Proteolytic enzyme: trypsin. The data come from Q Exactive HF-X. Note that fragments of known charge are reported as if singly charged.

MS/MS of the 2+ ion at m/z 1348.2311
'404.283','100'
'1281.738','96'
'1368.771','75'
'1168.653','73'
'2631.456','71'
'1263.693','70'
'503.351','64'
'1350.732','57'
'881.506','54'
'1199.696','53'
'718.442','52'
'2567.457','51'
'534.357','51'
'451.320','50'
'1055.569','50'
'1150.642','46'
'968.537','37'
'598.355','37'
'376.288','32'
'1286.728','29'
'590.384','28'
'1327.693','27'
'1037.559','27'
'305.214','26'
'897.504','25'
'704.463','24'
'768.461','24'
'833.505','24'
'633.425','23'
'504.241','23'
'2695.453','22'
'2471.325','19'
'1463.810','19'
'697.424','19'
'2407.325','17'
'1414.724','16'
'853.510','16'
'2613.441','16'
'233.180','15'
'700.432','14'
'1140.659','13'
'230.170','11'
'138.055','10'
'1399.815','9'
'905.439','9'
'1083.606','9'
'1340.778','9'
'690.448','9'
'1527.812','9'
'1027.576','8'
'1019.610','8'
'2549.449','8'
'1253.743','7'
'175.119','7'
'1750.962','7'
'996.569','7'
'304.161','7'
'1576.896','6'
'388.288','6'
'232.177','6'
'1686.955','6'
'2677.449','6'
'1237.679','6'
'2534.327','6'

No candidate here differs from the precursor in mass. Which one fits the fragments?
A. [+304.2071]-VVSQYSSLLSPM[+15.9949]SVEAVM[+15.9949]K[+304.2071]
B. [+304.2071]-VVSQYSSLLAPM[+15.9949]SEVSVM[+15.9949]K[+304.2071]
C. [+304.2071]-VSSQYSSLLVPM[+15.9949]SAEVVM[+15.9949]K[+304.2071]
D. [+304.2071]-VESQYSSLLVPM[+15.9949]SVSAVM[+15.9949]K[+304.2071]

It is A, [+304.2071]-VVSQYSSLLSPM[+15.9949]SVEAVM[+15.9949]K[+304.2071].

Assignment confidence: 0.99
Peak labels: {"451.320": "y1", "598.355": "y2", "697.424": "y3", "768.461": "y4", "897.504": "y5", "996.569": "y6", "1083.606": "y7", "1327.693": "y9", "1414.724": "y10", "1527.812": "y11", "404.283": "b1", "503.351": "b2", "590.384": "b3", "718.442": "b4", "881.506": "b5", "968.537": "b6", "1055.569": "b7", "1168.653": "b8", "1281.738": "b9", "1368.771": "b10", "534.357": "y2-64", "633.425": "y3-64", "704.463": "y4-64", "833.505": "y5-64", "1019.610": "y7-64", "1263.693": "y9-64", "1350.732": "y10-64", "1463.810": "y11-64", "1576.896": "y12-64", "1750.962": "y14-64", "700.432": "b4-18", "1037.559": "b7-18", "1150.642": "b8-18", "376.288": "a1", "690.448": "a4", "853.510": "a5", "1027.576": "a7", "1140.659": "a8", "1253.743": "a9", "1340.778": "a10", "2695.453": "prec", "305.214": "cleaved tag"}